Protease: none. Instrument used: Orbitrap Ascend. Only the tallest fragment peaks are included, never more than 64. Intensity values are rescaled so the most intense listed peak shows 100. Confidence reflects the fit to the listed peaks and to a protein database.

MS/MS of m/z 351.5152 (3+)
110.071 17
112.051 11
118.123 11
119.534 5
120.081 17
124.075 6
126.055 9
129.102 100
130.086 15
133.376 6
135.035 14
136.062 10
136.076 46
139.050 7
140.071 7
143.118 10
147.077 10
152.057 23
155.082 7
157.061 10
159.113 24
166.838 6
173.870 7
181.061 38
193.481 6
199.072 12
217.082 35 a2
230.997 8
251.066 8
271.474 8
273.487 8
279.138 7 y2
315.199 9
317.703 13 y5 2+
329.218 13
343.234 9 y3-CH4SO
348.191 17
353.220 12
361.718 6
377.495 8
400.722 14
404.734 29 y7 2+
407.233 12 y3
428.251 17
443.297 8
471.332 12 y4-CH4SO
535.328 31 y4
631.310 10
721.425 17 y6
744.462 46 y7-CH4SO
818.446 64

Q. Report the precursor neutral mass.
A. It comes to 1051.524 Da, via (m/z − 1.00728) × 3.

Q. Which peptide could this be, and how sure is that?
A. DESSVKKM(+15.99)I
Est. probability: 99%
Could also be: none found

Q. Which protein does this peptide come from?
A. Beta-catenin-like protein 1 (CTNNBL1, Q8WYA6), residues 78 to 86.